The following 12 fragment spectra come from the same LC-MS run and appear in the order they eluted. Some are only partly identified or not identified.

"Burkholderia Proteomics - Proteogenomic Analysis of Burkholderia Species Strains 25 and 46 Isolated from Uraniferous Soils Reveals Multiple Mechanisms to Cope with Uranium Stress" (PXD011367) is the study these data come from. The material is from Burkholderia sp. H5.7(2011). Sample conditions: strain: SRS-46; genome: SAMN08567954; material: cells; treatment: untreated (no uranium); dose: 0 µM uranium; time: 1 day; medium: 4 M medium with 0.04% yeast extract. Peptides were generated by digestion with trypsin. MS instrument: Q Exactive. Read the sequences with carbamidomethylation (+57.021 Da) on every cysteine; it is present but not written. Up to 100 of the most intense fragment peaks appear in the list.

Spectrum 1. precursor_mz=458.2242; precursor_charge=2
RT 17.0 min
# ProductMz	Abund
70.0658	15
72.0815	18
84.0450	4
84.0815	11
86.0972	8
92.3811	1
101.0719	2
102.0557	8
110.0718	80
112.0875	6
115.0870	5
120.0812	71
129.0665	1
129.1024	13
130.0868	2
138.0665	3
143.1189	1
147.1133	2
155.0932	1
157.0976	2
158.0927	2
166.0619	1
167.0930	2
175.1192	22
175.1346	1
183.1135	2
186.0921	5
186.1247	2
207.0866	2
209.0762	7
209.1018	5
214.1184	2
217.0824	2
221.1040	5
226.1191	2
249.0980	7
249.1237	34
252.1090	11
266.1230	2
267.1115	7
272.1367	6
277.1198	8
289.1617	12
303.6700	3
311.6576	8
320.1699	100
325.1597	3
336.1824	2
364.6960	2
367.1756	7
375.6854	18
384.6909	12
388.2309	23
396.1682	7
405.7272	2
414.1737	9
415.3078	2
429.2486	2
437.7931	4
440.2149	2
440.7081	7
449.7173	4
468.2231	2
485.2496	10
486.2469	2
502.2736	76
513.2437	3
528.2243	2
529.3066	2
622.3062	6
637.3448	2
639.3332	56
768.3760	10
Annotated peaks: y(5) 2+ 320.1699 | immonium H 110.0718 | y(4) 502.2736 | immonium F 120.0812 | y(5) 639.3332 | a(2) 249.1237 | y(3) 388.2309 | y(1) 175.1192 | immonium V 72.0815 | y(6)-H2O 2+ 375.6854 | y(2) 289.1617 | y(6) 2+ 384.6909 | int. HN 252.1090 | y(6) 768.3760 | y(4)-NH3 485.2496 | b(3) 414.1737 | y(5)-NH3 2+ 311.6576 | immonium E 102.0557 | b(2) 277.1198 | int. EH-H2O 249.0980 | int. EH 267.1115 | b(3)-H2O 396.1682 | immonium R-NH3 112.0875 | y(5)-NH3 622.3062 | y(2)-NH3 272.1367 | immonium E-H2O 84.0450 | p-NH3 2+ 449.7173 | y(1)-NH3 158.0927 | b(4) 528.2243 | int. NV 214.1184 | int. NV-CO 186.1247
Leading candidate: FEHNVNR
Match confidence: 99%
Alternatives: none

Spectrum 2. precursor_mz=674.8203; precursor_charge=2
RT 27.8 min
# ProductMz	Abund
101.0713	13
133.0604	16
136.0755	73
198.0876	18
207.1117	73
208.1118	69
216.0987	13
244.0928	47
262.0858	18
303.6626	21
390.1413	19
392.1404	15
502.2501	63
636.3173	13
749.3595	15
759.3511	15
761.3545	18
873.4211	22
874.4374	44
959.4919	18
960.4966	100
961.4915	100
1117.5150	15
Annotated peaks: immonium Y 136.0755 | b(3) 390.1413 | b(2)-CH4SO 198.0876 | y(8) 959.4919 | b(2) 262.0858 | y(6) 749.3595 | immonium Q 101.0713
Leading candidate: M(+15.99)NQPINAEYPR
Match confidence: 90%
Alternatives: none

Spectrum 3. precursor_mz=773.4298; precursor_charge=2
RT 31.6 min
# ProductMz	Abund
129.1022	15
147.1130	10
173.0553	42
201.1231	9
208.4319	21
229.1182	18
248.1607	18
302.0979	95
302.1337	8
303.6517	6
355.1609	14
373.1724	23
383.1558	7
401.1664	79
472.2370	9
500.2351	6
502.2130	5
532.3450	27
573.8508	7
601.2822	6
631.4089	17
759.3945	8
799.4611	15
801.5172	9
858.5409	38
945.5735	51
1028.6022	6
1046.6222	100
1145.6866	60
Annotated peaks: y(11) 1046.6222 | b(3) 302.0979 | b(4) 401.1664 | y(12) 1145.6866 | y(10) 945.5735 | b(2) 173.0553 | y(9) 858.5409 | y(5) 532.3450 | a(4) 373.1724 | int. EV 229.1182 | y(2) 248.1607 | y(6) 631.4089 | y(1)-H2O 129.1022 | y(1) 147.1130 | y(8) 801.5172 | a(5) 472.2370 | int. VT 201.1231 | b(4)-H2O 383.1558 | b(5) 500.2351 | y(11)-H2O 1028.6022 | b(6) 601.2822
Leading candidate: GDEVVTSGGLVGKVTK
Match confidence: 99%
Alternatives: none

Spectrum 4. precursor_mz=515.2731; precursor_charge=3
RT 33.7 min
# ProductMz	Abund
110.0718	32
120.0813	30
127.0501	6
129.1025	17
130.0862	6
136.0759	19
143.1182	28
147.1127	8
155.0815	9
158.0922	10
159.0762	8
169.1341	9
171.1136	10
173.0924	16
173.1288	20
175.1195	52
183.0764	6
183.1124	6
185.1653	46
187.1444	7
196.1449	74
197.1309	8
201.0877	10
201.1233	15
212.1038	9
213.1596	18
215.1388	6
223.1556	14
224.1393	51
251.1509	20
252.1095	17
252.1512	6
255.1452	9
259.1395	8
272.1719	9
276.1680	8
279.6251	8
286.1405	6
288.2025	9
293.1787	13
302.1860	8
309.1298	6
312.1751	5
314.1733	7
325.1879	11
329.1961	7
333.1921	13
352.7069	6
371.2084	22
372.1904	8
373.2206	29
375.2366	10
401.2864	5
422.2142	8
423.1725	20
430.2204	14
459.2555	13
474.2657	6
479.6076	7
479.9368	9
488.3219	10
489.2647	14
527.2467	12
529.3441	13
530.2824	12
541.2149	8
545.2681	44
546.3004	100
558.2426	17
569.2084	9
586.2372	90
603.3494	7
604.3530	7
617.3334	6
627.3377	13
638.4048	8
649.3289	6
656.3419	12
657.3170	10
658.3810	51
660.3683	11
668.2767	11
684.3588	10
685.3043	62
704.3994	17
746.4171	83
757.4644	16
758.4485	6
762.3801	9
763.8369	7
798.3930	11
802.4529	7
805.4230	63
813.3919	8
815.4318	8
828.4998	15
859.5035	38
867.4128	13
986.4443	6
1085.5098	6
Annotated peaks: y(5) 546.3004 | b(5) 586.2372 | y(7) 746.4171 | b(6) 685.3043 | y(1) 175.1195 | y(8) 859.5035 | immonium H 110.0718 | b(4) 423.1725 | immonium Y 136.0759 | b(2) 252.1095 | a(5) 558.2426 | b(8)-H2O 867.4128 | b(6)-NH3 668.2767 | b(7) 798.3930 | y(3) 375.2366 | y(1)-NH3 158.0922 | b(5)-NH3 569.2084 | int. SLGN 372.1904 | y(2) 276.1680 | y(2)-NH3 259.1395 | b(3) 309.1298
Leading candidate: NHGNYVISLGNVTR
Match confidence: 99%
Alternatives: none

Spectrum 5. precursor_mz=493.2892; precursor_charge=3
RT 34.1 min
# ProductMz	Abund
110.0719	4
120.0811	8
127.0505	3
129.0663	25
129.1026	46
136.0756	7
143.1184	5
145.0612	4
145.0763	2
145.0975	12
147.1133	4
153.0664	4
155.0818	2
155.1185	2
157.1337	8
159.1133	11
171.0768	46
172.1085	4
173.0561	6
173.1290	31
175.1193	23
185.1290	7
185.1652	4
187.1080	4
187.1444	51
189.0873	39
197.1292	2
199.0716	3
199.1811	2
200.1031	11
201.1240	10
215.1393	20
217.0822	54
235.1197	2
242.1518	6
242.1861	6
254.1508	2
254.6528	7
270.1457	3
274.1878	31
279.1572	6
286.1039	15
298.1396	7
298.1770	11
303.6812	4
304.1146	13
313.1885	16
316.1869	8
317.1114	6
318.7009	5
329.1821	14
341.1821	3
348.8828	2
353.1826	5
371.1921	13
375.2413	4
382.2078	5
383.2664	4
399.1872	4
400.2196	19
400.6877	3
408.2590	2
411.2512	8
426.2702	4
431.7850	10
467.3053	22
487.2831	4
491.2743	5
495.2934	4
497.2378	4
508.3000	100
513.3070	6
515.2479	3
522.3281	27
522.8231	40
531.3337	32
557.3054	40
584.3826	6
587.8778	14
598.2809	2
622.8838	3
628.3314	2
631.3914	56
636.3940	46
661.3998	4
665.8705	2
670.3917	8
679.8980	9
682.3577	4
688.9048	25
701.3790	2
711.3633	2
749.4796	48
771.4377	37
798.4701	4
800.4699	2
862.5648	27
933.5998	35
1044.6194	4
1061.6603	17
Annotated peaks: y(4) 508.3000 | y(11) 2+ 631.3914 | b(2) 217.0822 | y(6) 749.4796 | y(5) 636.3940 | y(9)-NH3 2+ 522.8231 | a(2) 189.0873 | y(8) 933.5998 | y(9) 2+ 531.3337 | y(2) 274.1878 | int. SI-CO 173.1290 | y(7) 862.5648 | y(12) 2+ 688.9048 | y(1) 175.1193 | y(8) 2+ 467.3053 | int. SIQA 400.2196 | y(9) 1061.6603 | int. IQA 313.1885 | b(3)-H2O 286.1039 | y(10) 2+ 587.8778 | int. SIQ 329.1821 | b(3) 304.1146 | int. QA 200.1031 | y(7) 2+ 431.7850 | int. SI 201.1240 | y(12)-H2O 2+ 679.8980 | int. AL-CO 157.1337 | y(3) 411.2512 | int. AL 185.1290 | y(4) 2+ 254.6528 | int. IQ 242.1518 | int. LK 242.1861 | y(4)-NH3 491.2743 | y(5) 2+ 318.7009 | p-H2O 3+ 487.2831 | int. QA-CO 172.1085 | y(6) 2+ 375.2413 | int. IQAL 426.2702 | immonium H 110.0719 | b(4)-H2O 399.1872 | b(2)-H2O 199.0716 | y(11)-NH3 2+ 622.8838 | int. PH 235.1197 | b(7)-H2O 711.3633 | b(6)-H2O 598.2809
Leading candidate: TDSIQALLKPHVR
Match confidence: 99%
Alternatives: none

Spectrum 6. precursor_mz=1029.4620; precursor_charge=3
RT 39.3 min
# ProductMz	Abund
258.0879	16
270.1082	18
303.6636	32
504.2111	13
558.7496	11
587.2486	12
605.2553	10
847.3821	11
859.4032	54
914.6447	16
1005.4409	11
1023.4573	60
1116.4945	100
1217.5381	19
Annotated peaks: y(10) 1116.4945 | b(9) 1023.4573 | y(8) 859.4032 | y(11) 1217.5381 | int. PGD 270.1082 | int. PC 258.0879 | int. PGDYA 504.2111 | b(9)-H2O 1005.4409 | y(10) 2+ 558.7496 | int. PGDYAT 605.2553
Leading candidate: AKEYDSDTIPGDYATLETPCPNCGGQVK
Match confidence: 60%
Alternatives: none

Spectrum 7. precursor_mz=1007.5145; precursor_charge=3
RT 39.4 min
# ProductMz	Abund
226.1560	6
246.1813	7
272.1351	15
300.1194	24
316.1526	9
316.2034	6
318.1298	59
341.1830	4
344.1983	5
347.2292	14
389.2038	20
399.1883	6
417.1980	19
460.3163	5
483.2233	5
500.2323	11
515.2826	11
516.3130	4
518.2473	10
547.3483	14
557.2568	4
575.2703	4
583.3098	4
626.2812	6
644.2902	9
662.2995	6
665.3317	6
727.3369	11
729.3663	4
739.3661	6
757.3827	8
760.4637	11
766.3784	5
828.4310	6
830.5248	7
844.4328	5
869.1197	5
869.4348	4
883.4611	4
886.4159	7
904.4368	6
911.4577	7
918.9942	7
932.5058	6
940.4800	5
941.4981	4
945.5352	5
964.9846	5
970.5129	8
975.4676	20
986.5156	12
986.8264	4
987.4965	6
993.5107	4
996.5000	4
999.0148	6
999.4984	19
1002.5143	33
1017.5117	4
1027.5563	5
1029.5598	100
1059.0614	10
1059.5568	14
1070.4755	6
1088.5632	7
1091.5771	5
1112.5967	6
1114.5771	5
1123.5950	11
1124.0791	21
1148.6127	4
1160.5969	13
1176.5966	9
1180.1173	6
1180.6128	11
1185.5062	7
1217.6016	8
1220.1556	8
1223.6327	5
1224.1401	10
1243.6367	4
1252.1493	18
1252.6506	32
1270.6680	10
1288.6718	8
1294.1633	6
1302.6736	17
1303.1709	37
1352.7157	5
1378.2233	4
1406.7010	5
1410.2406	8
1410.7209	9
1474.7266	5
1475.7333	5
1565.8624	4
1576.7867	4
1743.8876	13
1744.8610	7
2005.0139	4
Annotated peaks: y(10) 1029.5598 | b(3) 318.1298 | y(24) 2+ isotope 1303.1709 | y(18) 2+ 1002.5143 | y(23) 2+ isotope 1252.6506 | b(3)-H2O 300.1194 | a(4) 389.2038 | b(4) 417.1980 | b(10)-H2O 999.4984 | y(23) 2+ 1252.1493 | y(24) 2+ 1302.6736 | y(3) 347.2292 | y(19) 2+ isotope 1059.5568 | y(5) 547.3483 | y(11) 1160.5969 | y(20) 2+ 1123.5950 | y(7) 760.4637 | y(21) 2+ isotope 1180.6128 | y(10) 2+ 515.2826 | b(5)-H2O 500.2323 | b(5) 518.2473 | y(24)-CH4SO 2+ 1270.6680 | y(19) 2+ 1059.0614 | y(22) 2+ isotope 1224.1401 | b(7)-H2O 644.2902 | int. TDV 316.1526 | y(18)-CH4SO 2+ 970.5129 | b(8)-H2O 757.3827 | b(9)-H2O 886.4159 | y(2) 246.1813 | b(16)-NH3 1744.8610 | b(9) 904.4368 | b(7) 662.2995 | b(4)-H2O 399.1883 | y(24)-NH3 2+ 1294.1633 | b(18)-H2O 2+ 987.4965 | y(21) 2+ 1180.1173 | int. PK 226.1560 | y(9) 932.5058 | y(4) 460.3163 | y(22) 2+ 1223.6327 | int. PGDNV 483.2233 | b(11) 1114.5771 | y(13) 1406.7010 | y(20)-CH4SO 2+ 1091.5771 | b(6) 575.2703 | int. PKD 341.1830 | b(6)-H2O 557.2568 | b(10) 1017.5117 | y(18)-H2O 2+ 993.5107 | y(23)-NH3 2+ 1243.6367 | b(18) 2+ 996.5000
Leading candidate: TTDVTGSIELPKDKEM(+15.99)VMPGDNVSITVK
Match confidence: 75%
Alternatives: TTDVTGSIELPKDKEMVM(+15.99)PGDNVSITVK (confidence 25%)
The fragments leave the site open.

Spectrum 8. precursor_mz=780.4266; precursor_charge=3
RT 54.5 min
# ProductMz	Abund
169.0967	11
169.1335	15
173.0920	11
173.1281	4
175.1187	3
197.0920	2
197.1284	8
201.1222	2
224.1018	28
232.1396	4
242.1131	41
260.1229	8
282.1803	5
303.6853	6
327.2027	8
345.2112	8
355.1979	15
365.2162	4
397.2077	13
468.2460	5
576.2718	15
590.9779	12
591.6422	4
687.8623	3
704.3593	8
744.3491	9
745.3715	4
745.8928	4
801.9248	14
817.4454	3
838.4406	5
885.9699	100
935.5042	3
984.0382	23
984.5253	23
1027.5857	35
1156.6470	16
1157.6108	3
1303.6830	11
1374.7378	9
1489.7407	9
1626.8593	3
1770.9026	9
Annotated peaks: y(17) 2+ 885.9699 | b(3)-H2O 242.1131 | y(10) 1027.5857 | y(19) 2+ 984.0382 | y(11) 1156.6470 | b(4)-H2O 355.1979 | y(6) 576.2718 | int. PV-CO 169.1335 | y(15) 2+ 801.9248 | int. PALD 397.2077 | y(12) 1303.6830 | int. PA 169.0967 | b(2) 173.0920 | y(14) 1489.7407 | y(13) 1374.7378 | y(7) 704.3593 | b(3) 260.1229 | int. PV 197.1284 | int. PALDA 468.2460 | int. PAL 282.1803 | y(2) 232.1396 | int. PVPA 365.2162 | y(14) 2+ 745.3715 | int. SL-CO 173.1281 | y(18) 2+ 935.5042 | y(8) 817.4454 | y(1) 175.1187 | y(13) 2+ 687.8623 | int. SL 201.1222
Leading candidate: ATSLPVPALDAFEPLLKGTGEGR
Match confidence: 99%
Alternatives: none

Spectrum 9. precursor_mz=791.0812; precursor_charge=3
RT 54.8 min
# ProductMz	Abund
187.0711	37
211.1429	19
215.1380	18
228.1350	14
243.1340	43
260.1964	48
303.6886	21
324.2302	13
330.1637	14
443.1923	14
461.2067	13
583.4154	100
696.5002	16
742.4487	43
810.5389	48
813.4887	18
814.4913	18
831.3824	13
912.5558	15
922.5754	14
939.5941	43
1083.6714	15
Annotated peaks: y(5) 583.4154 | y(7) 810.5389 | y(2) 260.1964 | b(2) 243.1340 | int. GE 187.0711 | int. LP 211.1429 | a(2) 215.1380 | y(6) 696.5002 | b(3) 330.1637 | b(4)-H2O 443.1923 | int. VQ 228.1350 | b(4) 461.2067 | b(7) 831.3824
Leading candidate: LESMLEQMGEGEVQNLPLIIK
Match confidence: 90%
Alternatives: none

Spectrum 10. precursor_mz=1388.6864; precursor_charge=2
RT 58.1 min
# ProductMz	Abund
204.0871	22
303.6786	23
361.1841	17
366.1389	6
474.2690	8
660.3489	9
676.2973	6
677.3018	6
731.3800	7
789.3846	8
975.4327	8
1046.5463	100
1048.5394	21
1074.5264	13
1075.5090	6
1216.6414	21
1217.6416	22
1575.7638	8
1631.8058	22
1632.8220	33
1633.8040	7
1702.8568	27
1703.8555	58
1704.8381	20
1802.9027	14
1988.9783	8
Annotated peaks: y(9) 1046.5463 | y(16) isotope 1632.8220 | y(17) 1702.8568 | y(16) 1631.8058 | y(11) isotope 1217.6416 | y(11) 1216.6414 | y(3) 361.1841 | b(10) 1074.5264 | y(5) 660.3489 | b(7) 789.3846 | y(4) 474.2690 | b(9) 975.4327 | y(6) 731.3800 | b(6) 676.2973
Leading candidate: DVGFEQIDAVAGGETAGIPFAAWIADR
Match confidence: 60%
Alternatives: DVGFEQIDAVAGGETAGIPFAAWLADR (confidence 30%)
I/L variants: identical fragment masses.

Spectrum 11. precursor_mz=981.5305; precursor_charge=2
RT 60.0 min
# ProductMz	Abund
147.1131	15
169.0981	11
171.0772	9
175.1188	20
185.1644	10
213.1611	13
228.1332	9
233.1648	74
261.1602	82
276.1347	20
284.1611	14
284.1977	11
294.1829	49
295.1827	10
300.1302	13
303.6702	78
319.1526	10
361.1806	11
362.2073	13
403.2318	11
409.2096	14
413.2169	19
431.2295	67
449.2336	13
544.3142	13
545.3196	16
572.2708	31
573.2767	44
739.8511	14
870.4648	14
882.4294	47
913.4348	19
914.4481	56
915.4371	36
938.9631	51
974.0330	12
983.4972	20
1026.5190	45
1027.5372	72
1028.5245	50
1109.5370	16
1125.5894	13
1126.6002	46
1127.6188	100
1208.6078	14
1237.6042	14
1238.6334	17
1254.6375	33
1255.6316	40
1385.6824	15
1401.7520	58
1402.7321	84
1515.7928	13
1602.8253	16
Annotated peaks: b(2) 261.1602 | a(2) 233.1648 | b(4)-H2O 431.2295 | y(2) 294.1829 | y(8) 1026.5190 | y(4) 572.2708 | y(7) 913.4348 | y(1) 147.1131 | y(3) 409.2096 | y(9) 1125.5894 | b(3) 362.2073 | b(4) 449.2336 | b(5)-H2O 544.3142
Leading candidate: IFTSIFQVINNIYDFK
Match confidence: 99%
Alternatives: none

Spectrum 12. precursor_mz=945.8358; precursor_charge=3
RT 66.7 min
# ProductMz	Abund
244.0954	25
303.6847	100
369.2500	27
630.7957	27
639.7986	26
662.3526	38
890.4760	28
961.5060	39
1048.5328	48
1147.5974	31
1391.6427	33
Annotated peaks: y(10) 1048.5328 | y(9) 961.5060 | y(6) 662.3526 | y(11) 1147.5974 | y(8) 890.4760 | b(12)-H2O 2+ 630.7957 | b(12) 2+ 639.7986
Leading candidate: KFNEAASSLDNTVVIVVSADLPFAATR
Match confidence: 60%
Alternatives: none